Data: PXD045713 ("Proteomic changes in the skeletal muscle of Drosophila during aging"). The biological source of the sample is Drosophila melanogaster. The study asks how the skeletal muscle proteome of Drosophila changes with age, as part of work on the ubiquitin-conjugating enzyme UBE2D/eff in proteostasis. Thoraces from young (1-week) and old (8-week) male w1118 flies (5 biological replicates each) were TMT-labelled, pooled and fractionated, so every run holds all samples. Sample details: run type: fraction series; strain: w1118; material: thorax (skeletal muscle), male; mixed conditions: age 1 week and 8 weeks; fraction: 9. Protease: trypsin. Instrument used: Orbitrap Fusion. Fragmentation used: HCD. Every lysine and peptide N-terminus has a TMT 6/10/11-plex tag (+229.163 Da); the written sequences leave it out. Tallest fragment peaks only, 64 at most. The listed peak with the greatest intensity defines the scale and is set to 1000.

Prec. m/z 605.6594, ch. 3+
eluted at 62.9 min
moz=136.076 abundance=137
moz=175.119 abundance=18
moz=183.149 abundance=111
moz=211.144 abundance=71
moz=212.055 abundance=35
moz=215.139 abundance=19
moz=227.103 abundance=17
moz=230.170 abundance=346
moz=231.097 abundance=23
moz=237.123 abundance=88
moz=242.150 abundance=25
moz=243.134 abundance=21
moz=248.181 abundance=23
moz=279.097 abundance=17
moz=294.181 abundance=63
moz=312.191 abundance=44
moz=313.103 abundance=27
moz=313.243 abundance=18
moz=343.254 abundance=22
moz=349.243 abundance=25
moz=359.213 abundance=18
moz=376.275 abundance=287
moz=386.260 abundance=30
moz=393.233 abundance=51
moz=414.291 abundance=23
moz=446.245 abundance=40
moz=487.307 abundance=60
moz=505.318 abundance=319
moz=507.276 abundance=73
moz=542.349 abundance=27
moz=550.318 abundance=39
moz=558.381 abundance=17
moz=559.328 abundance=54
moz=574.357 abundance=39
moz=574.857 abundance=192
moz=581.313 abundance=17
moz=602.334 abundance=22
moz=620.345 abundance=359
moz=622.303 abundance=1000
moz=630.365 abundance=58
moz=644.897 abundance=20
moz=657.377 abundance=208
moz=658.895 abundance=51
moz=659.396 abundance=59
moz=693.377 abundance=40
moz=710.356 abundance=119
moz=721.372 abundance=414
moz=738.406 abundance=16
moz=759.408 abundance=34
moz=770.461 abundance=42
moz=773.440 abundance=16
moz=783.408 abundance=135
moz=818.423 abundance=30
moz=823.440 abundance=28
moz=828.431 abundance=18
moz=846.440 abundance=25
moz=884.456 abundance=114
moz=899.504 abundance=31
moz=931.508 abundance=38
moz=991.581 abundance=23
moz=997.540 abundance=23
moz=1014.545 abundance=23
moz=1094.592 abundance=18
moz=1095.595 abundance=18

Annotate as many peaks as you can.
376.275 y1 +K, 505.318 y2 +E, 620.345 y3 +D, 783.408 y4 +Y, 884.456 y5 +T, 997.540 y6 +L, 1094.592 y7 +P, 393.233 b1 +Y, 507.276 b2 +N, 622.303 b3 +D, 721.372 b4 +V, 818.423 b5 +P, 931.508 b6 +L, 487.307 y2-18, 602.334 y3-18, 1014.545 b7-18, 693.377 a4, 183.149 internal PL-28, 211.144 internal PL, 215.139 internal LT, 279.097 internal YD, 294.181 internal PLT-18, 312.191 internal PLT, 136.076 Imm-Y, 230.170 cleaved tag, 1095.595 y7 iso1

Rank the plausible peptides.
YNDVPLTYDEK
Confidence in the match: almost certain, 99%
Other possibilities: none close

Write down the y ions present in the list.
y1, y2, y3, y4, y5, y6 and y7.

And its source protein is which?
Glutamate--cysteine ligase (Gclc, Q9W3K5), residues 337 to 347.

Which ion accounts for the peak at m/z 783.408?
The signal at m/z 783.408 is annotated y4: the last 4 residues (YDEK), charge 1+.

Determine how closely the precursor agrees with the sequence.
The m/z calculates to 605.6574, so the error is +3.3 ppm.